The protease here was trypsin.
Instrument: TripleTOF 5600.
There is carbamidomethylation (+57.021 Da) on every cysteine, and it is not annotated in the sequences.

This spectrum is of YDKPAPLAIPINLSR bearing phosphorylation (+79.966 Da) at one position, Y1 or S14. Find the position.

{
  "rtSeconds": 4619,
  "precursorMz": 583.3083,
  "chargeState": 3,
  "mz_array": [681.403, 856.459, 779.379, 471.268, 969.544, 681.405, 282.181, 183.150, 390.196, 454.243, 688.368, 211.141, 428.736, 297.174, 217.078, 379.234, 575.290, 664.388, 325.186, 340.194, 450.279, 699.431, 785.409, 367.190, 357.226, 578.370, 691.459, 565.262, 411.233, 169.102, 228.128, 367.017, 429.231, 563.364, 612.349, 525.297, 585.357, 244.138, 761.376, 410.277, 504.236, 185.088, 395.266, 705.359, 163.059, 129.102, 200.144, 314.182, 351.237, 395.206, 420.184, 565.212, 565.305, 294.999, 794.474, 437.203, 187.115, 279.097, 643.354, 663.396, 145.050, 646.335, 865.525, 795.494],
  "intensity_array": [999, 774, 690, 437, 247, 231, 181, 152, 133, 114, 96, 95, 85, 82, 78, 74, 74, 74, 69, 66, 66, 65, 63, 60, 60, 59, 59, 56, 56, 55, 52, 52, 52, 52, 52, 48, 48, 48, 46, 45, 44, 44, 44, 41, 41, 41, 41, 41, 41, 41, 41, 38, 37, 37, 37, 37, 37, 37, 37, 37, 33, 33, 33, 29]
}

The site is S14, and the peptide is written YDKPAPLAIPINLS[Phospho]R. On the basis of y6 at 779.379, b8 at 856.459 and b9 at 969.544, the site that fits is S14, not Y1.

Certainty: near certain
Peak assignments:
- 856.459: b8
- 779.379: y6
- 471.268: y4-H3PO4
- 969.544: b9
- 681.405: y6-H3PO4
- 282.181: APL internal
- 390.196: y6(2+)
- 428.736: b8(2+)
- 379.234: PAPL internal
- 575.290: b5
- 325.186: PIN internal
- 785.409: b7
- 357.226: y3-H3PO4
- 525.297: b10-NH3(2+)
- 244.138: y2-H3PO4
- 761.376: y6-H2O
- 504.236: b4
- 395.266: PLAI internal
- 794.474: y7-H3PO4
- 279.097: b2
- 865.525: y8-H3PO4